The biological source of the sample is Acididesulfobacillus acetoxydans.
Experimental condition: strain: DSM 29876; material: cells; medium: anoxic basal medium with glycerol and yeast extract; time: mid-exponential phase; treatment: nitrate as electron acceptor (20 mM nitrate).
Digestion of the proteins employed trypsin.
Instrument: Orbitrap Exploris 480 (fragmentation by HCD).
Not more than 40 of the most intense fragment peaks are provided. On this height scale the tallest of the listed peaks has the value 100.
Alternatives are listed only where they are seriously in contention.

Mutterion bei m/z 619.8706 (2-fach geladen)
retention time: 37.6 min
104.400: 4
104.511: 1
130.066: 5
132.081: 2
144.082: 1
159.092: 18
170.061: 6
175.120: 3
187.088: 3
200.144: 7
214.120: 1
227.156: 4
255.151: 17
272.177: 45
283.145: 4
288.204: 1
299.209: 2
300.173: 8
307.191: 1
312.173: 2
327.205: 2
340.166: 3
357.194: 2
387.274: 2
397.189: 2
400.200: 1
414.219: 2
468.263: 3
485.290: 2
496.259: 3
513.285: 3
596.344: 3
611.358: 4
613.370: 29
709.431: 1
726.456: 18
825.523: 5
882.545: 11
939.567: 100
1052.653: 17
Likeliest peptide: WLGGVIPEVLR 99%
Chemical formula: C59H95N15O14
Error: +6.7 ppm
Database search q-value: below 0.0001
Source protein: Arginine--tRNA ligase (argS, A0A8S0W6D8)
Protein positions: 102-112
Protein's organism: Acididesulfobacillus acetoxydans
Order not shown by the fragments: P7-E8
Interpreted peaks: 159.092 -> imm(W) | 175.120 -> y1 | 214.120 -> int GGV | 272.177 -> a2 | 288.204 -> y2 | 300.173 -> b2 | 307.191 -> y5++ | 327.205 -> int LGGV | 357.194 -> b3 | 387.274 -> y3 | 414.219 -> b4 | 485.290 -> a5 | 513.285 -> b5 | 596.344 -> y5-NH3 | 611.358 -> precursor-NH3++ | 613.370 -> y5 | 709.431 -> y6-NH3 | 726.456 -> y6 | 825.523 -> y7 | 882.545 -> y8 | 939.567 -> y9 | 1052.653 -> y10